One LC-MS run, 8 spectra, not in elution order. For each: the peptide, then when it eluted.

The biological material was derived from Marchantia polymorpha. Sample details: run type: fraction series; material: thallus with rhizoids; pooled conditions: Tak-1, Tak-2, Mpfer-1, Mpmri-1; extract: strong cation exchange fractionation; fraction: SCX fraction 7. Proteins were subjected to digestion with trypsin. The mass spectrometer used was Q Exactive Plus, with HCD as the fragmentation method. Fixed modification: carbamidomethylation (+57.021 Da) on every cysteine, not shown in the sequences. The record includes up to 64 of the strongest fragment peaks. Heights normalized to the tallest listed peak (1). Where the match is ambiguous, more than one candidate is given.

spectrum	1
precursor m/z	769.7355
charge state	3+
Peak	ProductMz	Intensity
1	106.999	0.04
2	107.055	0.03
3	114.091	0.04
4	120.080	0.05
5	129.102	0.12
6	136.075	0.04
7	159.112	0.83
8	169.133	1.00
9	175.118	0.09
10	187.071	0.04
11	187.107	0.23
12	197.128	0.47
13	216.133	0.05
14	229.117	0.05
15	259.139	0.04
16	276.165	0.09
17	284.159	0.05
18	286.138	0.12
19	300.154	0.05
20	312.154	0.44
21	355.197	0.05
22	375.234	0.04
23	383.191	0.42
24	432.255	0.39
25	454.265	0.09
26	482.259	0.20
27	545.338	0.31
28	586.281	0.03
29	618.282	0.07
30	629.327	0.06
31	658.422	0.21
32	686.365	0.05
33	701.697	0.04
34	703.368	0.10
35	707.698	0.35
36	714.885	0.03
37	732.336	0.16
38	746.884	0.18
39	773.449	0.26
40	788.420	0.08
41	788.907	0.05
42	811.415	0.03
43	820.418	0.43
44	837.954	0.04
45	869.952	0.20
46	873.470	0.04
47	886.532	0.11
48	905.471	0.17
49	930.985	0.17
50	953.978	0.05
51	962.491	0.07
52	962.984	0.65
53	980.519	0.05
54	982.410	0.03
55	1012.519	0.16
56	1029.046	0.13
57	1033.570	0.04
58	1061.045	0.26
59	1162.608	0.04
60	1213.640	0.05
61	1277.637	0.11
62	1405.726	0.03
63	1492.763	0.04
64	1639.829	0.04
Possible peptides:
#1 SVPVDAVFSKDEM(+15.99)IDIIGVTR (prob. 0.99)
Marked peaks: y1 (175.12), y2 (276.17), y3 (375.23), y4 (432.26), y5 (545.34), y6 (658.42), y7 (773.45), y8 (886.53), y9 (1033.57), y10 (1162.61), y11 (1277.64), y12 (1405.73), y12++ (703.37), y13 (1492.76), y13++ (746.88), y14 (1639.83), y14++ (820.42), y15++ (869.95), y16++ (905.47), y17++ (962.98), y18++ (1012.52), y19++ (1061.05), y19+++ (707.70), b2 (187.11), b3 (284.16), y2-NH3 (259.14), y11-CH4SO (1213.64), y13-CH4SO++ (714.89), y14-CH4SO++ (788.42), y14-H2O++ (811.42), y15-CH4SO++ (837.95), y16-CH4SO++ (873.47), y17-CH4SO++ (930.99), y17-H2O++ (953.98), y18-CH4SO++ (980.52), y19-CH4SO++ (1029.05), a2 (159.11), internal VP-CO (169.13), internal DA (187.07), internal VP (197.13), internal SK (216.13), internal ID (229.12), internal VDA (286.14), internal PVD (312.15), internal PVDA (383.19), internal PVDAV (482.26), internal PVDAVF (629.33), Imm-F (120.08)
Retention time: 85.6 min

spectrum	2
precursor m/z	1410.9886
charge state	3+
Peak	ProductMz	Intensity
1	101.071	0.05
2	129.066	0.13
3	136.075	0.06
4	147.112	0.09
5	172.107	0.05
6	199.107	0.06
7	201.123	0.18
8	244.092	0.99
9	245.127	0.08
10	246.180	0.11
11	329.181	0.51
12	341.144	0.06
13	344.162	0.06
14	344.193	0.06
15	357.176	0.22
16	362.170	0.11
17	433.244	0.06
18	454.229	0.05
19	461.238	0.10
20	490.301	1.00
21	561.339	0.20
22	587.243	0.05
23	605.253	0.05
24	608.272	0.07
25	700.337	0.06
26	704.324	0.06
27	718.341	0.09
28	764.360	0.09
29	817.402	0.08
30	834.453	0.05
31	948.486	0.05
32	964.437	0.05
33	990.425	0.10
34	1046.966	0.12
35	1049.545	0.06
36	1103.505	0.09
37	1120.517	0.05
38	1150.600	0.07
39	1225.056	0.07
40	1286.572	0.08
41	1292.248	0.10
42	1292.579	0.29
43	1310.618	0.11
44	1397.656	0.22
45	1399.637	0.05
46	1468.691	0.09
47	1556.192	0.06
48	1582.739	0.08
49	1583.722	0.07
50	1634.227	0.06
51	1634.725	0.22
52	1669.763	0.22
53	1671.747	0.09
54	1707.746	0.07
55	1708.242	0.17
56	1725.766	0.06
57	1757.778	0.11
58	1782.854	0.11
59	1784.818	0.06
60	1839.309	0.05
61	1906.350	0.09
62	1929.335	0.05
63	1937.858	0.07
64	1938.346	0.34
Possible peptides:
#1 GADIPTYVM(+15.99)GVNEGDYSHEVANIISNASCTTNCLAPFVK (prob. 0.99)
Marked peaks: y1 (147.11), y2 (246.18), y4 (490.30), y5 (561.34), y7 (834.45), y8 (948.49), y9 (1049.55), y10 (1150.60), y11 (1310.62), y12 (1397.66), y13 (1468.69), y14 (1582.74), y15 (1669.76), y16 (1782.85), y28++ (1556.19), y30++ (1634.23), y31++ (1707.75), y35++ (1937.86), b2 (129.07), b3 (244.09), b4 (357.18), b5 (454.23), b7 (718.34), b8 (817.40), b9 (964.44), b11 (1120.52), b23++ (1225.06), b7-H2O (700.34), b16-CH4SO (1634.73), a2 (101.07), a4 (329.18), internal PT (199.11), internal IS (201.12), internal PF (245.13), internal PTY-H2O (344.16), internal PFV (344.19), internal PTY (362.17), internal PTYV (461.24), internal PTYVM(+15.99) (608.27), Imm-Y (136.08), y31++ iso1 (1708.24)
Retention time: 96.1 min

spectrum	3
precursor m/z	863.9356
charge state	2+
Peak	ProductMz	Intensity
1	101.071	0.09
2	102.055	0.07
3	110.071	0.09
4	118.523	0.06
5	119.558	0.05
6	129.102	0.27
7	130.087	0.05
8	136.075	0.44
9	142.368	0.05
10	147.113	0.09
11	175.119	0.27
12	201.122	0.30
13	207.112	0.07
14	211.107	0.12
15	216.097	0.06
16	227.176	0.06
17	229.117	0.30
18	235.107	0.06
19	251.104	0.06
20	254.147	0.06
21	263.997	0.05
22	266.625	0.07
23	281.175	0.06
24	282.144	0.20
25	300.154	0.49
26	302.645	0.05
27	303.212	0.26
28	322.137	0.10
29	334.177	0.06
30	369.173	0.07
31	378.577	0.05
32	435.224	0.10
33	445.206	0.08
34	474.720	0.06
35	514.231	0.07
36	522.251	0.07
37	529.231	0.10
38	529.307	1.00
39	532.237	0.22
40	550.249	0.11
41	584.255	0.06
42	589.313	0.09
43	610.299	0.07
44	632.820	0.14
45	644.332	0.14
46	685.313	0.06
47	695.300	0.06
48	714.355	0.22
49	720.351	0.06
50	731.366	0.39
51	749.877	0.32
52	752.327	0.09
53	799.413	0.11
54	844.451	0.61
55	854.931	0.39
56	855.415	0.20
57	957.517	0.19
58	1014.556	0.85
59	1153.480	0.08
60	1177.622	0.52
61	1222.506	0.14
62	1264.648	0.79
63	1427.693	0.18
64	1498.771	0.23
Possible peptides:
#1 EVAYSYGILSDPEKR (prob. 0.99)
Marked peaks: y1 (175.12), y2 (303.21), y4 (529.31), y5 (644.33), y6 (731.37), y7 (844.45), y9 (1014.56), y10 (1177.62), y10++ (589.31), y11 (1264.65), y11++ (632.82), y12 (1427.69), y12++ (714.36), y13++ (749.88), y14++ (799.41), b2 (229.12), b3 (300.15), b5 (550.25), b2-H2O (211.11), b3-H2O (282.14), b4-H2O (445.21), b5-H2O (532.24), b6-H2O (695.30), b7-H2O (752.33), a1 (102.06), a2 (201.12), a5 (522.25), p-H2O++ (854.93), p-NH3++ (855.42), internal AY-CO (207.11), internal IL (227.18), internal AY (235.11), internal YS (251.10), internal AYS (322.14), internal VAY (334.18), Imm-Y (136.08)
Retention time: 68.1 min

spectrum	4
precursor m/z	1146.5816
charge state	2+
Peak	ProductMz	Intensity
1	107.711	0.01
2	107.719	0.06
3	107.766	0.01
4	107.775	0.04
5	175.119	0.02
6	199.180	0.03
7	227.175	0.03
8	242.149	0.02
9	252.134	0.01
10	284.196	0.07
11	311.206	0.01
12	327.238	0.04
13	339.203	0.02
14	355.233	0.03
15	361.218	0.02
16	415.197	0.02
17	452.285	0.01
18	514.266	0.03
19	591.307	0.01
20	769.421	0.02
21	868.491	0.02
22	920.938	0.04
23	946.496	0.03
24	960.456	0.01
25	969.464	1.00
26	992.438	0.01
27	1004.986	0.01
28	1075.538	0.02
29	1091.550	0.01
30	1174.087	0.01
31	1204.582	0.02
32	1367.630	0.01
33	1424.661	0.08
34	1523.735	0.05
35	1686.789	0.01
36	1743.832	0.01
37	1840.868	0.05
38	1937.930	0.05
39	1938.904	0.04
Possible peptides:
#1 LIGAPPGYVGYEEGGQLTESVR (prob. 0.99)
Marked peaks: y1 (175.12), y3 (361.22), y5 (591.31), y9 (946.50), y10 (1075.54), y11 (1204.58), y12 (1367.63), y13 (1424.66), y14 (1523.74), y15 (1686.79), y16 (1743.83), y17 (1840.87), y17++ (920.94), y18 (1937.93), y18++ (969.46), y19++ (1004.99), b2 (227.18), b3 (284.20), b4 (355.23), b5 (452.29), b8 (769.42), b9 (868.49), y18-H2O++ (960.46), a2 (199.18), a4 (327.24), internal QL (242.15), internal PPG (252.13), internal IGAP (339.20), internal PPGY (415.20), internal PPGYV (514.27)
Retention time: 80.4 min

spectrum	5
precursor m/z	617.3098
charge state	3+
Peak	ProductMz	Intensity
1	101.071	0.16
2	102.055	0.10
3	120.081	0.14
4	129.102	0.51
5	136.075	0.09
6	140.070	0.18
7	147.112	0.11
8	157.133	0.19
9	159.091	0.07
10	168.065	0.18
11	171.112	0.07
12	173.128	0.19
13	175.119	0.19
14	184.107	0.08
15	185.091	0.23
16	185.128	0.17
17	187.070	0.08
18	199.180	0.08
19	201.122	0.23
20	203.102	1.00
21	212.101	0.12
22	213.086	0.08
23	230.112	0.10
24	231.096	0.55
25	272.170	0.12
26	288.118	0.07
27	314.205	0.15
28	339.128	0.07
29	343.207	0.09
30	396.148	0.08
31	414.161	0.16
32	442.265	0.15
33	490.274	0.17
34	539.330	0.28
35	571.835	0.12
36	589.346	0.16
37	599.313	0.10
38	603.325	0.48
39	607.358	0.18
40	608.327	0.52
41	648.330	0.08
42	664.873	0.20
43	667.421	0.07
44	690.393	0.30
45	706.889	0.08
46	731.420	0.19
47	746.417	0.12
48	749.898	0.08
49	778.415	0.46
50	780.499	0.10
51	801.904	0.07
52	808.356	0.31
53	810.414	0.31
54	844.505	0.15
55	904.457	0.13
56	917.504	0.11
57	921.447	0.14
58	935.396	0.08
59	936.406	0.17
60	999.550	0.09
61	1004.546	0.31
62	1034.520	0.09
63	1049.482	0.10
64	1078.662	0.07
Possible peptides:
#1 TEGSM(+15.99)DAANLLKPM(+15.99)LAR (prob. 0.99)
Marked peaks: y1 (175.12), y5 (603.33), y6 (731.42), y7 (844.51), y10++ (571.84), y11++ (607.36), y12++ (664.87), y15++ (810.41), b2 (231.10), b3 (288.12), y5-CH4SO (539.33), y6-CH4SO (667.42), y15-CH4SO++ (778.42), y15-NH3++ (801.90), b2-H2O (213.09), a2 (203.10), Imm-E (102.06)
Probable second peptide in the scan: QTSGGLTVFAPR, 2+, precursor 617.33. Ions: b2 (230.11), y2 (272.17), y3 (343.21), y4 (490.27), y5 (589.35), y6 (690.39), y10 (1004.55)
Retention time: 64.6 min

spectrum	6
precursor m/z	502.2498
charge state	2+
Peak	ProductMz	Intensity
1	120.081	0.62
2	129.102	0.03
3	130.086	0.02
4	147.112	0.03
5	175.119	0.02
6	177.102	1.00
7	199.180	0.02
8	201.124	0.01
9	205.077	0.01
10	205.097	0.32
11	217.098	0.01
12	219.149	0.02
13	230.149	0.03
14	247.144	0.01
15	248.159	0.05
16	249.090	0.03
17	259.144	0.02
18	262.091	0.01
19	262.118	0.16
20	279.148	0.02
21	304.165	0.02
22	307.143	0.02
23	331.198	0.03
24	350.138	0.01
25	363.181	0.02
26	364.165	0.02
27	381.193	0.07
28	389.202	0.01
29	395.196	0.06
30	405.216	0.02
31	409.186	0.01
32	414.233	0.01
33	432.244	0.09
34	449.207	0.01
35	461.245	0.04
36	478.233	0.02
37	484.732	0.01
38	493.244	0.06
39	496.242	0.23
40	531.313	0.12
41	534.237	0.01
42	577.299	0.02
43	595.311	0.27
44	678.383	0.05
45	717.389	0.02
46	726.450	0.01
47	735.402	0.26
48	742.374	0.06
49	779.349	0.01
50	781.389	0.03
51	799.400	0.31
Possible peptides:
#1 GFGFVTM(+15.99)TK (prob. 0.99)
Marked peaks: y1 (147.11), y2 (248.16), y3 (395.20), y4 (496.24), y5 (595.31), y6 (742.37), y7 (799.40), b2 (205.10), b3 (262.12), b4 (409.19), y1-H2O (129.10), y1-NH3 (130.09), y2-H2O (230.15), y3-CH4SO (331.20), y4-CH4SO (432.24), y4-H2O (478.23), y5-CH4SO (531.31), y5-H2O (577.30), y6-CH4SO (678.38), y6-NH3++ (363.18), y7-CH4SO (735.40), y7-H2O (781.39), a2 (177.10), a4 (381.19), p-H2O++ (493.24), internal VT (201.12), internal FV-CO (219.15), internal FV (247.14), internal TM(+15.99) (249.09), internal GFV (304.17), internal TM(+15.99)T (350.14), internal VTM(+15.99)T (449.21), Imm-F (120.08)
Retention time: 56.8 min

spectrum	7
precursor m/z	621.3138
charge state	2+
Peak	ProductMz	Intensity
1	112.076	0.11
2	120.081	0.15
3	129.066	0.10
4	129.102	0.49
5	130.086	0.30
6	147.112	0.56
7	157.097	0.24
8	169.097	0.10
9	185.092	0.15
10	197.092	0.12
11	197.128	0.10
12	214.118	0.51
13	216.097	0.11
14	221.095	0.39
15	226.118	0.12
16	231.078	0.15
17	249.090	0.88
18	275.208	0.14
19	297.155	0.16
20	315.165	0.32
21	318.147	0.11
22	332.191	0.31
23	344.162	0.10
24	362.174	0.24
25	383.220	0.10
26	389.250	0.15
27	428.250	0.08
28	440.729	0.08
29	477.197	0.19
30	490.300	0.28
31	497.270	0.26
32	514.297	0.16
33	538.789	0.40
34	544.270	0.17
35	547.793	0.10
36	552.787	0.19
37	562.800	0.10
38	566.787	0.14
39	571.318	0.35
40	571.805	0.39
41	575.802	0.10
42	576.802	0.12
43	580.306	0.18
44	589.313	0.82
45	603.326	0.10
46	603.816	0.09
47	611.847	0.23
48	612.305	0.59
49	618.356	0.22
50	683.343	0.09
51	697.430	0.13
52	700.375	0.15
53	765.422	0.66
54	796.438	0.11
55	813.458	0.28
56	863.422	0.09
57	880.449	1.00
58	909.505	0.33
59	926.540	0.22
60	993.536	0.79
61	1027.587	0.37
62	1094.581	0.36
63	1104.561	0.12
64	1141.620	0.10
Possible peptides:
#1 M(+15.99)TLDFQTNKK (prob. 0.99)
Marked peaks: y1 (147.11), y2 (275.21), y3 (389.25), y4 (490.30), y5 (618.36), y6 (765.42), y6++ (383.22), y7 (880.45), y7++ (440.73), y8 (993.54), y8++ (497.27), y9 (1094.58), y9++ (547.79), b2 (249.09), b3 (362.17), b4 (477.20), y1-H2O (129.10), y1-NH3 (130.09), y7-NH3 (863.42), y9-H2O++ (538.79), b2-CH4SO (185.09), b2-H2O (231.08), b3-H2O (344.16), a2 (221.10), p-CH4SO++ (589.31), p-H2O++ (612.31), internal TN (216.10), Imm-F (120.08)
Probable second peptide in the scan: VNTLIRPDGQK, 2+, precursor 620.85. Ions: b2 (214.12), b3 (315.17), y3 (332.19), b4 (428.25), y5 (544.27), b6 (697.43), y6 (700.38), y7 (813.46), y8 (926.54), y9 (1027.59)
Retention time: 30.6 min

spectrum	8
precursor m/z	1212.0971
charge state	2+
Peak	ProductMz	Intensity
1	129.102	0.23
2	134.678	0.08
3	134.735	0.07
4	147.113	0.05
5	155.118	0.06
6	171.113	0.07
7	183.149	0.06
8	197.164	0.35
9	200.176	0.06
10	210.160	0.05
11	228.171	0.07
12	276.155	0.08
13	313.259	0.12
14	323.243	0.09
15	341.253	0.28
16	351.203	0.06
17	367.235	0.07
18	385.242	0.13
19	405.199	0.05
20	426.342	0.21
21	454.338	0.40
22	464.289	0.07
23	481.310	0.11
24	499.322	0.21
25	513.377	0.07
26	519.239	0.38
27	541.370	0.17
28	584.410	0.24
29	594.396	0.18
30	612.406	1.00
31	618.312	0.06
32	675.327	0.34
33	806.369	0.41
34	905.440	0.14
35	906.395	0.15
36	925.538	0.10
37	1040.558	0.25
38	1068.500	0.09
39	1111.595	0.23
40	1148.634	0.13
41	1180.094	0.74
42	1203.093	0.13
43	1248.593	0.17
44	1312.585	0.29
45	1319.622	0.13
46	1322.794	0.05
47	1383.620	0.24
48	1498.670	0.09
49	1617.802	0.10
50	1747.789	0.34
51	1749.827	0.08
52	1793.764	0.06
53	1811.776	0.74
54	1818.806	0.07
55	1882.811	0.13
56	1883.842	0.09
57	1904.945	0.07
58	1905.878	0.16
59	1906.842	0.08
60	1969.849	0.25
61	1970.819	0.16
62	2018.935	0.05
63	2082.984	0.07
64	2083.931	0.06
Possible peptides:
#1 KVIISAPSEDAPM(+15.99)YVMGVNEEK (prob. 0.99)
Marked peaks: y1 (147.11), y2 (276.16), y3 (405.20), y4 (519.24), y5 (618.31), y6 (675.33), y7 (806.37), y8 (905.44), y9 (1068.50), y11 (1312.59), y12 (1383.62), y16 (1811.78), y16++ (906.40), y17 (1882.81), y18 (1969.85), b2 (228.17), b3 (341.25), b4 (454.34), b5 (541.37), b6 (612.41), b9 (925.54), b10 (1040.56), b11 (1111.60), b15 (1617.80), b18 (1904.95), y1-H2O (129.10), y11-CH4SO (1248.59), y12-CH4SO (1319.62), y16-CH4SO (1747.79), y16-H2O (1793.76), y17-CH4SO (1818.81), y19-CH4SO (2018.94), b2-H2O (210.16), b3-H2O (323.24), b6-H2O (594.40), a2 (200.18), a3 (313.26), a4 (426.34), a5 (513.38), a6 (584.41), p-CH4SO++ (1180.09), p-H2O++ (1203.09), internal IISA (385.24)
Retention time: 74.6 min